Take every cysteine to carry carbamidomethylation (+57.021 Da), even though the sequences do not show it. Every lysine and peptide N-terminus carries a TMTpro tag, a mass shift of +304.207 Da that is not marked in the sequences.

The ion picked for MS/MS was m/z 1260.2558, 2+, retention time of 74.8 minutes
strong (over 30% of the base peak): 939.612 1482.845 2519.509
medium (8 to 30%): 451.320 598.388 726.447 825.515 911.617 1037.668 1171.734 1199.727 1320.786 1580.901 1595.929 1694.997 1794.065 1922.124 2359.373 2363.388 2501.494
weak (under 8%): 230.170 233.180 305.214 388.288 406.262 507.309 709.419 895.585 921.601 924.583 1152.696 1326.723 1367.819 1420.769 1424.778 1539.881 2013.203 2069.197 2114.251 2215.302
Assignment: TTKPYPADIVVQFK
Conf.: almost certain
Mods: only the fixed ones
Theoretical neutral mass: 2518.4981 Da
Precursor error: -0.4 ppm
Matched intensity: 87%
Bond coverage: 11 of 13
From protein: Contactin-1 (Cntn1, Q63198)
Position in protein: 236-249
Neutral mass: 2518.497 Da
Interpreted peaks:
305.214	intact tag
406.262	b1
451.320	y1
507.309	b2
598.388	y2
709.419	y3-NH3
726.447	y3
825.515	y4
911.617	a3
921.601	b3-H2O
924.583	y5
939.612	b3
1037.668	y6
1152.696	y7
1171.734	a5
1199.727	b5
1320.786	y9
1367.819	b7
1482.845	b8
1580.901	y11
1595.929	b9
1694.997	b10
1794.065	b11
1922.124	b12
2013.203	y12
2069.197	b13
2114.251	y13
2519.509	precursor

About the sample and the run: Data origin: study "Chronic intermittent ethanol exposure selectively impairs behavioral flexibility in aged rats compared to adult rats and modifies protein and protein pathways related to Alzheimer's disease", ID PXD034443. Taxonomy: Rattus norvegicus. Sample details: material: hippocampus; time: young adult (8 weeks old at start); tmt mix: ethanol gavage and water gavage rats; fraction: 16. enzyme=trypsin. Note that the instrument was Q Exactive HF.